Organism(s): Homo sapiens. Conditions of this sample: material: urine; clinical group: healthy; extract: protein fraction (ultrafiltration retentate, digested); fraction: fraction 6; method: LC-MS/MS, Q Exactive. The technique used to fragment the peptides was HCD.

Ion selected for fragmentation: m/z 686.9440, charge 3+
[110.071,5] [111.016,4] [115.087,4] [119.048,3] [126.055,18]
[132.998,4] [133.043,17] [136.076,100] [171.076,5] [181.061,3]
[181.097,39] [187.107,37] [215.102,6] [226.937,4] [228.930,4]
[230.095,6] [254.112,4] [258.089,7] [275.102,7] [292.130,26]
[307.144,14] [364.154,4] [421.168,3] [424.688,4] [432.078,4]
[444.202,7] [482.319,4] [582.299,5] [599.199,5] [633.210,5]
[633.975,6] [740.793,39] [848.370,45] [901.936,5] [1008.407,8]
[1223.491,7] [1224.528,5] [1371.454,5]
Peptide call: YQEGTPC[Carbamidomethyl]SQC[Carbamidomethyl]PSGYHC[Carbamidomethyl]K
Conf.: 99%
Modifications: carbamidomethylation on C7, carbamidomethylation on C10 and carbamidomethylation on C16
Formula: C84H123N25O30S3
Theoretical neutral mass: 2057.8030 Da
Precursor mass error: +3.5 ppm
Intensity explained: 63%
Cleavages seen: 8 of 16
Protein: Peptidase inhibitor 16 (PI16, Q6UXB8)
Position in protein: 177-193
Precursor neutral mass: 2057.810 Da
Residues the ladder does not order: Y1-Q2, G4-T5, P6-C7, S8-Q9, P11-Y14, C16-K17
Peak identities:
y2 +C[Carbamidomethyl]K 307.144
y3 +H 444.202
y7 848.370
y7²⁺ 424.688
y8 +C[Carbamidomethyl] 1008.407
y10 +SQ 1223.491
y12²⁺ +PC[Carbamidomethyl] 740.793
b2 +YQ 292.130
b3 +E 421.168
b2-NH3 275.102
int(PC[Carbamidomethyl]-CO) 230.095
int(PC[Carbamidomethyl]) 258.089
int(PC[Carbamidomethyl]SQC[Carbamidomethyl]) 633.210
imm(H) 110.071
imm(C(cam)) 133.043
imm(Y) 136.076